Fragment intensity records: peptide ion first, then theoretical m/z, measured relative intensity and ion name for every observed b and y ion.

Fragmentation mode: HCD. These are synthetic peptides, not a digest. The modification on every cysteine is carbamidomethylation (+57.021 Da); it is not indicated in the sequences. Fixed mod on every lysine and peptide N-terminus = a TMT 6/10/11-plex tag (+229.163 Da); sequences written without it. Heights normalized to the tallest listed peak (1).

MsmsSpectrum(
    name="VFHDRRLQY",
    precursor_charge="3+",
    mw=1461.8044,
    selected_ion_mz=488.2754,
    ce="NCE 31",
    mzs=[368.217,728.393,476.307,182.081,329.239,567.794,735.426,307.187,577.343,364.700,425.730,442.751,579.325,613.366,520.801,310.140,494.260],
    intensities=[1.000,0.780,0.490,0.280,0.200,0.120,0.120,0.110,0.110,0.100,0.080,0.070,0.070,0.070,0.060,0.030,0.030],
    ann=["y5^2+","b4","b2","y1","b1","y8^2+","y5","b3^2+","b7^2+","b4^2+","y6^2+","b5^2+","y4","b3","b6^2+","y2","y7^2+"]
)

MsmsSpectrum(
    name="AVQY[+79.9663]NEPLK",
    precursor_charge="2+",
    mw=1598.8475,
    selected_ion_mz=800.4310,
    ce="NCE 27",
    mzs=[586.413,1014.450,376.276,400.276,301.207,1224.586,1299.655,528.334,1200.586,885.407,829.498,715.455,1072.528,771.364],
    intensities=[1.000,0.750,0.640,0.570,0.490,0.280,0.270,0.200,0.160,0.150,0.140,0.110,0.080,0.070],
    ann=["y3","b6","y1","b2","b1","b8","y8","b3","y7","b5","y5","y4","y6","b4"]
)

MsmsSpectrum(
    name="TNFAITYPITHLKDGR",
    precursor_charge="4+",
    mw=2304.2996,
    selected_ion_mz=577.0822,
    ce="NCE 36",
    mzs=[633.380,663.366,592.329,765.435,232.140,445.261,714.912,776.450,528.312,877.498,422.589,584.854,175.119,821.978,477.788,1055.616,817.509,954.568,1265.753,331.218,347.167,352.543,409.258,476.944,572.000,704.425,857.496,352.716],
    intensities=[1.000,0.540,0.410,0.270,0.260,0.220,0.210,0.180,0.170,0.140,0.110,0.110,0.080,0.080,0.060,0.040,0.030,0.030,0.030,0.020,0.020,0.020,0.020,0.020,0.020,0.020,0.020,0.010],
    ann=["y9^2+","b4","b3","y11^2+","y2","b2","y10^2+","b5","y7^2+","b6","y9^3+","y8^2+","y1","y12^2+","y6^2+","y7","y5","y6","y9","b1","y3","y7^3+","y5^2+","y10^3+","y13^3+","y4","y13^2+","y4^2+"]
)

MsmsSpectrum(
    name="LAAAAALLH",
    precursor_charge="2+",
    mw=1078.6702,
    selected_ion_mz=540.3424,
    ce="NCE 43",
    mzs=[156.077,698.440,627.403,556.366,485.328,414.291,811.524,269.161,343.254],
    intensities=[1.000,0.810,0.760,0.420,0.230,0.140,0.130,0.120,0.120],
    ann=["y1","b6","b5","b4","b3","b2","b7","y2","b1"]
)

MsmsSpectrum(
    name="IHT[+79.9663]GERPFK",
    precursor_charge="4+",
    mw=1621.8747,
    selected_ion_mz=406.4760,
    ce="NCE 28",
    mzs=[481.785,343.254,240.660,376.276,480.313,453.274,620.397,388.753,310.702,331.167,427.550,335.169,572.292,367.520],
    intensities=[1.000,0.510,0.430,0.250,0.240,0.130,0.100,0.080,0.060,0.060,0.050,0.030,0.020,0.010],
    ann=["y6^2+","b1","b2^2+","y1","b2","y5^2+","y3","y4^2+","y3^2+","b3^2+","y8^3+","b6^3+","y7^2+","b7^3+"]
)

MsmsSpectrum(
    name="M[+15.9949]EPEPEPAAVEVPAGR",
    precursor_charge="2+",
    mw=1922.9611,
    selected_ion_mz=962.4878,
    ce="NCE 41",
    mzs=[966.537,499.299,400.230,1192.632,1418.727,175.119,377.206,506.248,628.341,732.344,798.447,727.410,958.439,232.140,869.484,1095.579,1547.770,303.178,1321.675,483.772,603.301,1197.566,1126.529],
    intensities=[1.000,0.980,0.920,0.670,0.450,0.370,0.170,0.170,0.170,0.160,0.150,0.140,0.130,0.090,0.070,0.050,0.050,0.040,0.040,0.030,0.020,0.020,0.010],
    ann=["y10","y5","y4","y12","y14","y1","b1","b2","y6","b4","y8","y7","b6","y2","y9","y11","y15","y3","y13","y10^2+","b3","b9","b8"]
)

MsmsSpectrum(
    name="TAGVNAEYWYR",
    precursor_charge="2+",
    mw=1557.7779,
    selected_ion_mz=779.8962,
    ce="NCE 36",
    mzs=[175.119,872.468,331.218,687.325,459.276,402.255,1035.531,672.388,558.345,743.425,1228.575,338.182,1157.537,524.262,1001.448,887.405,1221.610,816.367,1100.516,1384.673],
    intensities=[1.000,0.680,0.650,0.470,0.410,0.350,0.340,0.320,0.300,0.250,0.210,0.200,0.150,0.130,0.120,0.080,0.050,0.040,0.040,0.040],
    ann=["y1","b7","b1","y4","b3","b2","b8","b5","b4","b6","y10","y2","y9","y3","y7","y6","b9","y5","y8","b10"]
)